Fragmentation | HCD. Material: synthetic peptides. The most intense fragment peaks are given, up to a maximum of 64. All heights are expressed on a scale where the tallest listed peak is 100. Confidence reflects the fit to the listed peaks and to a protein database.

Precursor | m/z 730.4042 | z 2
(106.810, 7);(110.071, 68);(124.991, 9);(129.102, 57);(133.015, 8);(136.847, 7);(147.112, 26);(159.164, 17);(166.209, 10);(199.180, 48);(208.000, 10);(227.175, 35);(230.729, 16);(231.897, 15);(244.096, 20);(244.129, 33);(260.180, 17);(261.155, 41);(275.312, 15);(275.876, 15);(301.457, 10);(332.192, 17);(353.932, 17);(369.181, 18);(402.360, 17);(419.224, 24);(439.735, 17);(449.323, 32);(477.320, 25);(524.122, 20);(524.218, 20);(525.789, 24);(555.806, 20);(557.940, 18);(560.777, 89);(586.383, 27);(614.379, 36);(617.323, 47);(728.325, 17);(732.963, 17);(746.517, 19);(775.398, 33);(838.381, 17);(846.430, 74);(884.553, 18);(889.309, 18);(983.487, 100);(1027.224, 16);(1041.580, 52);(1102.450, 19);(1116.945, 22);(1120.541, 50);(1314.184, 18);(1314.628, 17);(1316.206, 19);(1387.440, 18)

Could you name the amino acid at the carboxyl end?
Lysine, symbol K.

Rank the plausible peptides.
* LLLHHANIESANK - 99%

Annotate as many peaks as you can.
imm(H) at 110.071; y1-H2O at 129.102; y1 at 147.112; a2 at 199.180; b2 at 227.175; y2-NH3 at 244.129; y2 at 261.155; y3 at 332.192; y4 at 419.224; a4 at 449.323; b4 at 477.320; b10-H2O²⁺ at 555.806; y10²⁺ at 560.777; a5 at 586.383; b5 at 614.379; y11²⁺ at 617.323; y7 at 775.398; y8 at 846.430; y9 at 983.487; b9 at 1041.580; y10 at 1120.541

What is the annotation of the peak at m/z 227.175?
The peak at m/z 227.175 is b2: the first 2 residues (LL), charge 1+.

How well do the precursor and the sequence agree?
theoretical_mz=730.4044; error=-0.3 ppm.